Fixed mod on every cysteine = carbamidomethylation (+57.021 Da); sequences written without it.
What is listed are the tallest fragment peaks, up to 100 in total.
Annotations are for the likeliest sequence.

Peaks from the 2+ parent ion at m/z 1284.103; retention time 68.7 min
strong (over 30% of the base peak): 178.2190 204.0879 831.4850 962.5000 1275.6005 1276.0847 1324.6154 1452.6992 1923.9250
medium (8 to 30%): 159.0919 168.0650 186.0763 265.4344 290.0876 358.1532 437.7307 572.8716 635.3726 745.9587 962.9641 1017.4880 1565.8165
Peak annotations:
635.3726 y5
831.4850 y7
1324.6154 y11
1452.6992 y12
1565.8165 y13
1923.9250 y16
358.1532 b3
1017.4880 y17-H2O++
1275.6005 precursor-NH3++
159.0919 imm W
Assignment: NGWSAQPTCIKSCDMPVFKNAR, probability 0.90
PTMs: only the fixed ones | Explained intensity: 46% | Neutral mass: 2566.191 Da | Order not shown by the fragments: N1-W3, S4-Q6, P7-C9, S12-M15, P16-V17, F18-R22

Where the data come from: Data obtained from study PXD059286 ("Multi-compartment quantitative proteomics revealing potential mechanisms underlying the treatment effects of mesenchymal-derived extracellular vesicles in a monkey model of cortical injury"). Biological source: Macaca mulatta. Sample details: material: depleted plasma; health: cortical injury of primary motor cortex; time: 14 days after injury (before second infusion). Protease: trypsin. Run on Orbitrap Fusion Lumos, fragmented with HCD.